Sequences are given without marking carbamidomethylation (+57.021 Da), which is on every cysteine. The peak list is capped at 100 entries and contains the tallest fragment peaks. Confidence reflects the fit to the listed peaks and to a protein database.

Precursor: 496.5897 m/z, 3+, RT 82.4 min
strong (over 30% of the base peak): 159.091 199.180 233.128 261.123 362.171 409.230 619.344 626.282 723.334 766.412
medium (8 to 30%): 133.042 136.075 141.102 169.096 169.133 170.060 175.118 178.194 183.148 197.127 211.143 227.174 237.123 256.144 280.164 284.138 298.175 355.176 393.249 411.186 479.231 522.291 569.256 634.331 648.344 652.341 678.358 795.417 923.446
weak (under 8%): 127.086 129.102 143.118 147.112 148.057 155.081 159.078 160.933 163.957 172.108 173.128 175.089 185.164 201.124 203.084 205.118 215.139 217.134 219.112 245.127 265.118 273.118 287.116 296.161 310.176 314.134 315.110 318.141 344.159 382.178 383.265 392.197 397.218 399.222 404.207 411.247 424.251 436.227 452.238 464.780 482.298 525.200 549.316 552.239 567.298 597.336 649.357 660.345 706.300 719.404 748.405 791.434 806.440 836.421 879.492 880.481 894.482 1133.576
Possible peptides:
- APWPLSLPGCPHR [high, 99%]
Formula: C68H102N20O16S; Calculated monoisotopic mass: 1486.7503 Da; Share of listed intensity explained: 41%; Backbone bonds with an ion: 9 of 12; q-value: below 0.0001; Protein: Lysosomal acid phosphatase (ACP2, P11117); Protein's organism: Homo sapiens; Residues the ladder does not order: A1-P2, P4-L5, P11-H12
Assignments: {"y1": 175.118, "y3": 409.230, "y3++": 205.118, "y4": 569.256, "y5": 626.282, "y6": 723.334, "y6++": 362.171, "y7": 836.421, "y8": 923.446, "y10": 1133.576, "y10++": 567.298, "y11++": 660.345, "b2": 169.096, "b3": 355.176, "b6": 652.341, "y3-NH3": 392.197, "y4-NH3": 552.239, "y6-NH3": 706.300, "b6-H2O": 634.331, "a2": 141.102, "internal PLS-H2O": 280.164, "internal PLS": 298.175, "internal PGC": 315.110, "C(cam) immonium": 133.042, "W immonium": 159.091}

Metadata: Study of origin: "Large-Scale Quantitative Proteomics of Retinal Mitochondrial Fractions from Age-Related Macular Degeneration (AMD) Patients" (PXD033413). The sample originates from Homo sapiens. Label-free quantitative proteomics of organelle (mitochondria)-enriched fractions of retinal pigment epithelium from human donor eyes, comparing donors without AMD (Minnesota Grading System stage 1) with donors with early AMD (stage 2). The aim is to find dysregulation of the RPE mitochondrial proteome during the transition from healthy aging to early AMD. Experimental condition: material: retinal pigment epithelium, organelle-enriched fraction; clinical group: early AMD (Minnesota Grading System stage 2). The proteins were cleaved with trypsin. Instrument: Orbitrap Fusion Lumos.